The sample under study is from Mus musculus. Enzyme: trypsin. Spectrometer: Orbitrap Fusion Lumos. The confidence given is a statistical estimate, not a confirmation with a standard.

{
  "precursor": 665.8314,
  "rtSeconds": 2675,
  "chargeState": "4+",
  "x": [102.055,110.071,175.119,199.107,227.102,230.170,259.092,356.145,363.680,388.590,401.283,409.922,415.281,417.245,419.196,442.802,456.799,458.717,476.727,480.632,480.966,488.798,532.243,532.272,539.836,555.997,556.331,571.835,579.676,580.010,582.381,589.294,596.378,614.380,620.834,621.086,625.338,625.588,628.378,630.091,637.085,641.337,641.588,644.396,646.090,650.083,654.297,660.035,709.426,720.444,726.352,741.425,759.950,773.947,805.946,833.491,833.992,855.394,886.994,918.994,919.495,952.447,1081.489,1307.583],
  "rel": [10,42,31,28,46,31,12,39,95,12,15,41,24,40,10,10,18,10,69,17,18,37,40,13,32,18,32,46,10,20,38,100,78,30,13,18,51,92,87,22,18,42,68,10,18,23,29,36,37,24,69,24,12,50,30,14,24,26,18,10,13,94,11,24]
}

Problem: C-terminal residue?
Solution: Arginine, i.e. R.

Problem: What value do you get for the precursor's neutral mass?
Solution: The m/z less the proton mass (1.00728), all multiplied by 4, is 2659.296 Da.

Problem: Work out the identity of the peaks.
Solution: 175.119: y1, 417.245: y3, 532.272: y4, 589.294: y5, 726.352: y6, 363.680: y6^2, 855.394: y7, 952.447: y8, 476.727: y8^2, 1081.489: y9, 1307.583: y11, 654.297: y11^2, 415.281: b3^2, 488.798: b4^2, 419.196: y7-18^2, 532.243: y9-18^2, 571.835: b6-98^2, 628.378: b7-98^2, 741.425: b9-98^2, 805.946: b10-98^2, 918.994: b12-98^2, 641.337: precursor-98^4, 199.107: internal-PE-28, 227.102: internal-PE, 259.092: internal-EE, 356.145: internal-PEE, 102.055: immonium E, 110.071: immonium H, 230.170: intact tag, 641.588: precursor-98^4 iso1, 919.495: b12-98^2 iso1

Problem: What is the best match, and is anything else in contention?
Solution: (tmt)-LEK(tmt)M(ox)PS(ph)IPEEPEHGDLER [confident]

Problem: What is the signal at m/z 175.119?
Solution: Identity of m/z 175.119: y1 - the last residue (R), charge 1+.

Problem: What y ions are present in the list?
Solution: y1, y3, y4, y5, y6, y7, y8, y9 and y11.

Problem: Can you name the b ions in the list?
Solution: b3 and b4.

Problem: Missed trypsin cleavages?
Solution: missed=1; after K3.